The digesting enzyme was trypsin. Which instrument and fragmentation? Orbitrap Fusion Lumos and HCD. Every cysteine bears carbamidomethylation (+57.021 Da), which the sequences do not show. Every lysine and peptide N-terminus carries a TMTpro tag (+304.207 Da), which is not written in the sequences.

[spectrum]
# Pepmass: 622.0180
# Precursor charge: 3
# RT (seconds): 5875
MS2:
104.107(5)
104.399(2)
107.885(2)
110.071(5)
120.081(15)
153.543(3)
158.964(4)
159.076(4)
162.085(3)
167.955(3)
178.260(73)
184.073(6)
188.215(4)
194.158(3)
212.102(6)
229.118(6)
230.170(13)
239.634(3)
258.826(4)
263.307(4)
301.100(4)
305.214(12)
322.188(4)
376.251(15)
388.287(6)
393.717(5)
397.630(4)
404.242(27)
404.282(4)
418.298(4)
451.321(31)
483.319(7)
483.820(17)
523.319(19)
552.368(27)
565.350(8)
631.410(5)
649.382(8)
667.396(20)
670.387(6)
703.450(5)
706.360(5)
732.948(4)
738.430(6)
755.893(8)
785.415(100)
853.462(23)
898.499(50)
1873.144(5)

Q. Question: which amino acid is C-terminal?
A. That is lysine (K).

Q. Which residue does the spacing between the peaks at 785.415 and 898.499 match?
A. The residue matching the gap of 113.084 is leucine or isoleucine (L/I), residue mass 113.084.

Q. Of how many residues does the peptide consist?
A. The peptide has 11 residues.

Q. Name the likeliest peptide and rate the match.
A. AFFDLIDADTK, 0.99

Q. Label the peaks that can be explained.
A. 785.415 = b4, 898.499 = b5, 451.321 = y1, 552.368 = y2, 853.462 = y5, 667.396 = y3, 523.319 = b2, 120.081 = immonium F, 376.251 = b1, 305.214 = tag ion, 649.382 = y3-H2O, 229.118 = int DL, 738.430 = y4, 670.387 = b3

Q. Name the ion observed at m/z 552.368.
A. Ion: y2. m/z: 552.368. Corresponds to the last 2 residues (TK), charge 1+.

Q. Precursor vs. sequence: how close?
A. By calculation the m/z is 622.0164, which means an error of +2.5 ppm.

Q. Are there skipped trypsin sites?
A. No site was missed.